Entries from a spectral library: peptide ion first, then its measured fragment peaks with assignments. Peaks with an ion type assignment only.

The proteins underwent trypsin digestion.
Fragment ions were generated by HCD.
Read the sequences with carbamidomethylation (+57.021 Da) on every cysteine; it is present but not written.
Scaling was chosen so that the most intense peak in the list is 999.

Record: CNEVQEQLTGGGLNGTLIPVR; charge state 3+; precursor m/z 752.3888
175.12	263	y1
258.11	114	internal QE
275.08	182	b2
354.21	126	y3-NH3
371.24	999	y3
404.12	464	b3
484.32	302	y4
503.19	279	b4
597.41	227	y5
631.25	188	b5
698.46	136	y6
755.48	394	y7
760.29	101	b6
852.50	75	y8-NH3
869.52	526	y8
888.35	154	b7
1001.43	90	b8
1039.62	99	y10
1096.64	127	y11
1136.65	86	y12-NH3
1153.67	337	y12
Assignment confidence: 0.99

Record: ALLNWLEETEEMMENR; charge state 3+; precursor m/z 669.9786
157.13	375	a2
159.09	289	W immonium
175.12	357	y1
185.13	516	b2
215.14	218	internal LE-CO
243.13	205	internal LE
289.16	426	y2
414.21	262	internal LNW
418.20	463	y3
549.25	999	y4
680.29	899	y5
809.32	577	y6
1039.43	169	y8
Assignment confidence: 0.99

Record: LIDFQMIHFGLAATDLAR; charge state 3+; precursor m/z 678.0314
175.12	308	y1
199.18	999	a2
227.18	280	b2
235.11	191	internal DF-CO
248.14	108	internal FQ-CO
263.10	150	internal DF
276.13	150	internal FQ
342.20	176	b3
359.24	342	y3
391.16	556	internal DFQ
522.20	217	internal DFQM
575.31	202	y5
586.32	330	y11++
646.36	206	y6
717.39	292	y7
845.94	145	y15++
887.50	575	y9
903.46	367	y16++
1034.56	610	y10
1171.62	650	y11
1284.71	146	y12
Assignment confidence: 0.99

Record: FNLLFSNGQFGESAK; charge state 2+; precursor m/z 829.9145
120.08	407	F immonium
129.10	41	y1-H2O
147.11	57	y1
199.18	46	internal LL-CO
200.14	33	y2-H2O
227.18	30	internal LL
228.13	49	internal NL
233.17	31	internal LF-CO
234.12	65	a2
245.09	109	b2-NH3
261.16	35	internal LF
262.12	999	b2
305.18	96	y3
341.22	68	internal NLL
347.21	30	a3
375.20	444	b3
434.23	30	y4
460.29	41	a4
488.29	37	b4
491.25	158	y5
638.31	179	y6
823.39	130	y8
937.44	114	y9
1007.45	37	y10-NH3
1024.47	356	y10
1153.53	39	y11-H2O
1154.52	72	y11-NH3
1171.54	443	y11
1284.62	165	y12
Assignment confidence: 0.99